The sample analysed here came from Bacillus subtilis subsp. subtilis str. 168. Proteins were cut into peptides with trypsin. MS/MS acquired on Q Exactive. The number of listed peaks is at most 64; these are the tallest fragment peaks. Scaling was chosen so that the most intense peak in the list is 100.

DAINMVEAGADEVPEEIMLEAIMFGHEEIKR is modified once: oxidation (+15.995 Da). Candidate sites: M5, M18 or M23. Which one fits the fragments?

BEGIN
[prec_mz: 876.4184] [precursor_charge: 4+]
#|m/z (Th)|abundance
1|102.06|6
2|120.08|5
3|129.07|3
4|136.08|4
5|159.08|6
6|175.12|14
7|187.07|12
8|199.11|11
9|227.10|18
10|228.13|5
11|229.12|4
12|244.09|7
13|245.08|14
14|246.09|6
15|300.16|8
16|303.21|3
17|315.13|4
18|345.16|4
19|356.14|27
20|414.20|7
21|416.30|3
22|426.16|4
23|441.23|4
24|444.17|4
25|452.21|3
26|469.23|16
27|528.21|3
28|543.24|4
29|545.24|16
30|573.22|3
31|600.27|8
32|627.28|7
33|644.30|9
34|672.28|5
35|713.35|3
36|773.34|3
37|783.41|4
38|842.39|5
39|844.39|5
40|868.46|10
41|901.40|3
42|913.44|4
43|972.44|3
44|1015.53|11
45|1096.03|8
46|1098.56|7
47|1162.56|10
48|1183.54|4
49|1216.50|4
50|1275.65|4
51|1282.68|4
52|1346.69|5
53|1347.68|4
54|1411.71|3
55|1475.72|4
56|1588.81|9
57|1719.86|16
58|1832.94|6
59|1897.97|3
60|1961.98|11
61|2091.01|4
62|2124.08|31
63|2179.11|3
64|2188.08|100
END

site: M23 | peptide: DAINMVEAGADEVPEEIMLEAIM[Oxidation]FGHEEIKR. There is a fit between y9 at 1162.56, y11 at 1346.69 and y13 at 1588.81 and M23, and none between y9 at 1162.56, y11 at 1346.69 and y13 at 1588.81 and M18. The evidence from b5 at 545.24, y14 at 1719.86 and y18 at 2188.08 fits M23 and not M5.

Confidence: 99%
Peak identities:
175.12  y1
303.21  y2
416.30  y3
868.46  y7
1015.53  y8
1162.56  y9
1275.65  y10
1346.69  y11
1475.72  y12
1588.81  y13
1719.86  y14
1832.94  y15
1961.98  y16
2091.01  y17
2188.08  y18
187.07  b2
300.16  b3
414.20  b4
545.24  b5
644.30  b6
773.34  b7
844.39  b8
901.40  b9
972.44  b10
1216.50  b12
1098.56  y9-CH4SO
2124.08  y18-CH4SO
528.21  b5-NH3
627.28  b6-NH3
159.08  a2
129.07  internal AG
199.11  internal PE-CO
227.10  internal PE
228.13  internal IN
229.12  internal VE
244.09  internal GAD
245.08  internal DE
246.09  internal NM
315.13  internal AGAD
345.16  internal NMV
356.14  internal PEE
469.23  internal PEEI
600.27  internal PEEIM
102.06  E immonium
120.08  F immonium